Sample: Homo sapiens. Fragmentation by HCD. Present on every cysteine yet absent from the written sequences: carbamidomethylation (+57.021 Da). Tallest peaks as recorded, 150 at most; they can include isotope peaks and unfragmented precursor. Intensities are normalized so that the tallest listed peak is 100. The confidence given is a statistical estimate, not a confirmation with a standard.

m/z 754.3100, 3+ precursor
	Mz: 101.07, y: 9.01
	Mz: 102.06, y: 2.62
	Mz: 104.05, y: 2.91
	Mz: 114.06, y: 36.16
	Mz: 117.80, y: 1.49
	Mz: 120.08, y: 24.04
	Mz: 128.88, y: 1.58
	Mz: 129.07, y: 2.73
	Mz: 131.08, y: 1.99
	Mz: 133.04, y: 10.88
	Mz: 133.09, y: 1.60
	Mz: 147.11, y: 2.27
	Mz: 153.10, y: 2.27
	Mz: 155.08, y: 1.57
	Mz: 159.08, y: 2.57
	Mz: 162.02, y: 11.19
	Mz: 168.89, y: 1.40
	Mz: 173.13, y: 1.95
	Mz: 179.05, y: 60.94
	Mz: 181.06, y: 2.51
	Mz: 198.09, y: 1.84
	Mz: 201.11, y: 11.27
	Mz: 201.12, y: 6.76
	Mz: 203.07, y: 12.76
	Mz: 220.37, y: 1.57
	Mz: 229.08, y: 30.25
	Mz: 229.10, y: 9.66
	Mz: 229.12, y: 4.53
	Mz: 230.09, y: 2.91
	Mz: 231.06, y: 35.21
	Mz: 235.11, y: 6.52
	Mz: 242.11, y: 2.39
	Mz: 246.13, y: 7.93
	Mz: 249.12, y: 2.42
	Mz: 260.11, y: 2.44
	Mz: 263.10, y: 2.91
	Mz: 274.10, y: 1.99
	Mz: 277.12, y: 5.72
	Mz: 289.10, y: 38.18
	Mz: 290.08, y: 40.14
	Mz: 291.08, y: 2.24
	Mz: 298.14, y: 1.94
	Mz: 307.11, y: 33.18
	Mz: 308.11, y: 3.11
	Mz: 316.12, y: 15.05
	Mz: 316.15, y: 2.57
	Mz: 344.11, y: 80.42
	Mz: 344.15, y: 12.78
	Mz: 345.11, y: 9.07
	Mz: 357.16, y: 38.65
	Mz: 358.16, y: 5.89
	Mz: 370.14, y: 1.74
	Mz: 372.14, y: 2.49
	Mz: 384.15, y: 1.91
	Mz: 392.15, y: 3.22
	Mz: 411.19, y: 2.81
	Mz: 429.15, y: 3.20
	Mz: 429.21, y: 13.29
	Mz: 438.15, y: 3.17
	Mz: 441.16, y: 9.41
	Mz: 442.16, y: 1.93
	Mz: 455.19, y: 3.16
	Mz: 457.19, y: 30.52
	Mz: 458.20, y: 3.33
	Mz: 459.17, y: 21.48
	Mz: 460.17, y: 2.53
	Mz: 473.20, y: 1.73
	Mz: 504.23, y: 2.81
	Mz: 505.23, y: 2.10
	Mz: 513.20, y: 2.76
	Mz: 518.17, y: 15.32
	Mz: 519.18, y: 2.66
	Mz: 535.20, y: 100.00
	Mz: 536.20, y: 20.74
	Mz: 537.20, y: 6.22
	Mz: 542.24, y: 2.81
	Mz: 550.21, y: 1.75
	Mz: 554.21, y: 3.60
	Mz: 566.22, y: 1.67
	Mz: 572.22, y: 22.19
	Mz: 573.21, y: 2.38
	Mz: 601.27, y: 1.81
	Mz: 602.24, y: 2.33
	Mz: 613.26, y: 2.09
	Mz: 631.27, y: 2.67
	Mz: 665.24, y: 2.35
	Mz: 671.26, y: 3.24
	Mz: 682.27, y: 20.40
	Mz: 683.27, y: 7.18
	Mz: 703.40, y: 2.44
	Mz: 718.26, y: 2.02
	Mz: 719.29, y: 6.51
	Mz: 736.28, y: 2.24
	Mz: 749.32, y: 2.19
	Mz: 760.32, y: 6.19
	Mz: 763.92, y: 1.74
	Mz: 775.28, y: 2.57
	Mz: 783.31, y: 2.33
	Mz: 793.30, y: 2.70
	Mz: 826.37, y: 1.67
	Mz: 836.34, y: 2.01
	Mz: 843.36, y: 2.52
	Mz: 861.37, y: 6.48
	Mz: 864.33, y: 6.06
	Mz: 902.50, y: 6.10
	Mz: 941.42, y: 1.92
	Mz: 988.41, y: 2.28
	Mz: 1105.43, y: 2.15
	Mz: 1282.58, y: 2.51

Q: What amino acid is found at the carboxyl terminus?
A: Cysteine, C.

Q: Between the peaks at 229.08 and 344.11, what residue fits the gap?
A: The gap is 115.03, which matches aspartate (D), residue mass 115.03.

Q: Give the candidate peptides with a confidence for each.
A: (+42.01)-ADDLDFETGDAGASATFPMQC (90%)

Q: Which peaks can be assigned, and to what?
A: 179.05 y1; 307.11 y2; 438.15 y3; 535.20 y4; 682.27 y5; 114.06 b1; 229.08 b2; 344.11 b3; 457.19 b4; 572.22 b5; 719.29 b6; 289.10 y2-H2O; 290.08 y2-NH3; 518.17 y4-NH3; 665.24 y5-NH3; 836.34 y7-H2O; 554.21 b5-H2O; 316.12 a3; 129.07 internal-AG; 131.08 internal-TG-CO; 159.08 internal-TG; 201.11 internal-PM-CO; 201.12 internal-DL-CO; 203.07 internal-DD-CO; 229.10 internal-PM; 229.12 internal-DL; 231.06 internal-DD; 235.11 internal-DF-CO; 249.12 internal-TF; 260.11 internal-MQ; 263.10 internal-DF; 274.10 internal-TGD; 277.12 internal-FE; 344.15 internal-DDL; 357.16 internal-PMQ; 392.15 internal-DFE; 459.17 internal-DDLD; 504.23 internal-FPMQ; 505.23 internal-LDFE; 101.07 Q immonium; 102.06 E immonium; 104.05 M immonium; 120.08 F immonium; 133.04 C(cam) immonium; 230.09 b2 13C; 291.08 y2-NH3 13C; 308.11 y2 13C; 345.11 b3 13C; 358.16 internal-PMQ 13C; 458.20 b4 13C; 460.17 internal-DDLD 13C; 519.18 y4-NH3 13C; 536.20 y4 13C; 683.27 y5 13C